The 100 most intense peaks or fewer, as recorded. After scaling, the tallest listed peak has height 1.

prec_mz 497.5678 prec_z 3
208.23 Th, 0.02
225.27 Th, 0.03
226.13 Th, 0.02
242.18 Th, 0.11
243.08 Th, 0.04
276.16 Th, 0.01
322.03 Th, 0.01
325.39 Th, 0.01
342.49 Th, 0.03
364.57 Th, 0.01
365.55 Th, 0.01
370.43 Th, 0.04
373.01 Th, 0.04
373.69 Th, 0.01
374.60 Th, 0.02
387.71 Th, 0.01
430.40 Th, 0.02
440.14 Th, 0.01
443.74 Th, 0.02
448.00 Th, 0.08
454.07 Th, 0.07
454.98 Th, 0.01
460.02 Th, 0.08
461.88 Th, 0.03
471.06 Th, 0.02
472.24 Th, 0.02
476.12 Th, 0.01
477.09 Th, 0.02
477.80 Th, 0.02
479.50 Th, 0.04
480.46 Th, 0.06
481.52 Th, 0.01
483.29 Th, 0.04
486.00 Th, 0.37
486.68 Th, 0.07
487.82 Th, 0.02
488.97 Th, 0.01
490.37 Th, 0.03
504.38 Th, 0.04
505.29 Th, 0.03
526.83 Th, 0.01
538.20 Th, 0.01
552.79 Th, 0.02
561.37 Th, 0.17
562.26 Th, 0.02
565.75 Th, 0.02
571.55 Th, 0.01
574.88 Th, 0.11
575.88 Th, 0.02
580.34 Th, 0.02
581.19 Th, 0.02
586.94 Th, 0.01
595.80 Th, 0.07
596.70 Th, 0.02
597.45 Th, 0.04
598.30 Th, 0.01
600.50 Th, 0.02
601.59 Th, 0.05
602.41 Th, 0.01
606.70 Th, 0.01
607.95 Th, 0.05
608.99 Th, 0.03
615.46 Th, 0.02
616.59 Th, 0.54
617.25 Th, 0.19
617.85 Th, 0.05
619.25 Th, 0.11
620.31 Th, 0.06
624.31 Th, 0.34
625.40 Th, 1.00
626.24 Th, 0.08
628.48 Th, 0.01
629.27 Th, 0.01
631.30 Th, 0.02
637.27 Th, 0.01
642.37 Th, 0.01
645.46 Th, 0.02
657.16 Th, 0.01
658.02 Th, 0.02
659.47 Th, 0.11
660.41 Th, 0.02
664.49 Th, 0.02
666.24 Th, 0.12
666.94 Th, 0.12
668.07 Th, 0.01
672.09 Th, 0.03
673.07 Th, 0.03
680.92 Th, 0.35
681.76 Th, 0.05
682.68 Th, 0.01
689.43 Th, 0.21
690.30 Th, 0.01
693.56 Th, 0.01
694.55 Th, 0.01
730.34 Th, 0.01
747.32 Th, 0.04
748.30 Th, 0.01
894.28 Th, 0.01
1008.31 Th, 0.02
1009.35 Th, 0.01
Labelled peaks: 619.25: y5, 747.32: y6, 561.37: y9(2+), 625.40: y10(2+), 689.43: y11(2+), 242.18: b2, 483.29: b4, 597.45: b5, 580.34: b5-17, 598.30: b5 M+1, 620.31: y5 M+1, 748.30: y6 M+1
Peptide call: IQQLNFQDC(mmts)HAK (prob. 0.99)
Elemental formula: C63H99N19O19S2 | Calculated monoisotopic mass: 1489.6806 Da | From protein: Ras GTPase-activating protein-binding protein 2 (BEMITA_LOCUS6623, A0A9P0AAT7) | Location: 68-79 | Taxon: Bemisia tabaci | Neutral mass: 1489.682 Da

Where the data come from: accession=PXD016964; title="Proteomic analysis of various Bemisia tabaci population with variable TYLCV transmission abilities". Origin (species): Bemisia tabaci. The protease used was trypsin. The mass spectrometer was LTQ Orbitrap Velos. Low-resolution MS/MS; allow 0.5 m/z on fragment masses.